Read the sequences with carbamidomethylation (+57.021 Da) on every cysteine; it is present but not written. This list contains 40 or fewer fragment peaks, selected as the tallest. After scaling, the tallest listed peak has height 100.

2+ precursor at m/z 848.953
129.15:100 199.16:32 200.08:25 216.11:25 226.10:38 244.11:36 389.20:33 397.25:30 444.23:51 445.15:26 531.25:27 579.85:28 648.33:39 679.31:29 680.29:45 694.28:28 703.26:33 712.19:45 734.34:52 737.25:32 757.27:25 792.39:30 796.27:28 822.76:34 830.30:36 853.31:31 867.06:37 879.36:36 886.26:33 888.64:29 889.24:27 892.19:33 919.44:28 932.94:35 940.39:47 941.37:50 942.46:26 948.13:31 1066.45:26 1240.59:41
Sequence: IKFDDSFVEIMKPK
Estimated confidence: 0.90
Mods: none; Calculated monoisotopic mass: 1695.8906 Da; Explained intensity: 21%; Bonds covered: 4 of 13; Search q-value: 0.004; Source protein: Glucose-6-phosphate isomerase (pgi, Q10XI2); Protein positions: 29-42; Protein's organism: Trichodesmium erythraeum; Order taken from the database: K2-F3, D4-F7, V8-K12, P13-K14
Interpreted peaks: y1-H2O (129.15) | y2-H2O (226.10) | y2 (244.11) | b3 (389.20) | y9-H2O++ or y9-NH3++ (531.25) | y13++ (792.39) | b7 (853.31)

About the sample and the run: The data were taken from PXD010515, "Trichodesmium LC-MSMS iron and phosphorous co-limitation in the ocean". The sample material stems from Trichodesmium erythraeum IMS101. The digesting enzyme was trypsin. Measured on Orbitrap Fusion. Fragment masses are of low resolution, good to about 0.5 m/z.